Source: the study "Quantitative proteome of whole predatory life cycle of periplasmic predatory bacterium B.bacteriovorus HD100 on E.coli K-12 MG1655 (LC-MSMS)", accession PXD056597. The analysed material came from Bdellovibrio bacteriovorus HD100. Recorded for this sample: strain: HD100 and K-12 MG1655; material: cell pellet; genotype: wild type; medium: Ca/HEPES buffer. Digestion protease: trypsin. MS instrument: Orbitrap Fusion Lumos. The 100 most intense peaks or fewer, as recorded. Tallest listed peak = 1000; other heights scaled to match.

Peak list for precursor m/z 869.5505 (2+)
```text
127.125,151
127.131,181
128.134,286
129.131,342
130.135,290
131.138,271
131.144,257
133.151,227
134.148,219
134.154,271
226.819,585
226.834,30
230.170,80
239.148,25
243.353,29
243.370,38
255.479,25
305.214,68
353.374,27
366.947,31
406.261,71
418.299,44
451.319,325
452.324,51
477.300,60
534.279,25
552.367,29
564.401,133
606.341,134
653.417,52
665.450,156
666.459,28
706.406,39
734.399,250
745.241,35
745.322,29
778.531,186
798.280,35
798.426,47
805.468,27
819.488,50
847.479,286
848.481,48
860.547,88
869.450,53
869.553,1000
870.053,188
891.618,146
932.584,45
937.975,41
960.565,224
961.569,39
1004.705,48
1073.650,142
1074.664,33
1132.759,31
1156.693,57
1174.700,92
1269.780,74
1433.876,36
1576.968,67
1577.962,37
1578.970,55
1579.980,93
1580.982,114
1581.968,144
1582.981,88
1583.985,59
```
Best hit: (tmtpro)-TAEQIILTLK(tmtpro), probability 99%
Chemical formula: C67[13C]14H142N14[15N]4O22 | Theoretical neutral mass: 1737.0897 Da | Precursor error: -1.9 ppm | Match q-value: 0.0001 | Protein: Holliday junction branch migration complex subunit RuvA (ruvA, Q6MKB7) | Residues: 121-130 | Protein's organism: Bdellovibrio bacteriovorus | Observed mass: 1737.086 Da | Stretches of unproven order: none
Peak identities:
y1 +K(tmtpro)	451.32
y2 +L	564.40
y3 +T	665.45
y4 +L	778.53
y5 +I	891.62
y6 +I	1004.71
y7 +Q	1132.76
b1 +(tmtpro)-T	406.26
b2 +A	477.30
b3 +E	606.34
b4 +Q	734.40
b5 +I	847.48
b6 +I	960.57
b7 +L	1073.65
b8 +T	1174.70
b8-H2O	1156.69
b9-H2O	1269.78
a4	706.41
a5	819.49
prec-H2O 2+	860.55
prec 2+	869.55
whole tag	305.21
reporter	127.13
reporter	127.13
reporter	128.13
reporter	129.13
reporter	130.14
reporter	131.14
reporter	131.14
reporter	133.15
reporter	134.15
reporter	134.15
y1 13C	452.32
y3 13C	666.46
b5 13C	848.48
prec 2+ 13C	870.05
b6 13C	961.57